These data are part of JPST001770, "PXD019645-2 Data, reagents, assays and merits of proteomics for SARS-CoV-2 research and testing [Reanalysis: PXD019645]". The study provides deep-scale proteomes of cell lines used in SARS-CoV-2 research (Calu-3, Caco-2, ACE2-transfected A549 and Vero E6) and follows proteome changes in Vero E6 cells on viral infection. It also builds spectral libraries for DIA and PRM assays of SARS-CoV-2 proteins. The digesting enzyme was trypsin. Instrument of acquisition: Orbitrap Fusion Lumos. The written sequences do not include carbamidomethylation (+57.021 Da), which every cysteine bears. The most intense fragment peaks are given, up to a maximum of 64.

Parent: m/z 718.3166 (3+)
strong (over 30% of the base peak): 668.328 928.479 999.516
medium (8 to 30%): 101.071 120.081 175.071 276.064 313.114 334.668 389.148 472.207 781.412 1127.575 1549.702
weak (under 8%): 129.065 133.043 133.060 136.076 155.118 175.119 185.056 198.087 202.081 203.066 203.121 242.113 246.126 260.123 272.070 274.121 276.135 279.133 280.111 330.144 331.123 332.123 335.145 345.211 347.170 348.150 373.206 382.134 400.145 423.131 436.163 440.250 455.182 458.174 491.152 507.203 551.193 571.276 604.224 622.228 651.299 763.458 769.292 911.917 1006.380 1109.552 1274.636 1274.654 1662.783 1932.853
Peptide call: DSQCIDCFQAFLPVHCR
Assignment confidence: 0.99
PTMs: only the fixed ones | Theoretical neutral mass: 2151.9289 Da | Precursor error: -0.4 ppm | Intensity explained: 81% | Cleavages seen: 13 of 16 | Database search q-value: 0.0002 | Observed mass: 2151.928 Da | Residues whose order the peaks leave open: D1-S2, D6-C7, H15-C16
Identified fragments: Imm-Q = 101.071, Imm-F = 120.081, Imm-C(cam) = 133.043, a(2) = 175.071, y(1) = 175.119, b(2)-18 = 185.056, b(2) = 203.066, internal CI-28 = 246.126, internal CI = 274.121, internal DC = 276.064, internal FQ = 276.135, b(3)-18 = 313.114, b(3) = 331.123, y(5)^2 = 334.668, internal FQA = 347.170, internal CID = 389.148, internal DCF = 423.131, internal CFQ = 436.163, y(3)-17 = 455.182, y(3) = 472.207, b(4) = 491.152, internal CFQA = 507.203, internal DCFQ = 551.193, y(4) = 571.276, y(5)-17 = 651.299, y(5) = 668.328, y(6) = 781.412, y(14)^2 = 911.917, y(7) = 928.479, y(8) = 999.516, y(9) = 1127.575, y(10) = 1274.654, y(12) = 1549.702, y(13) = 1662.783, y(15)-18 = 1932.853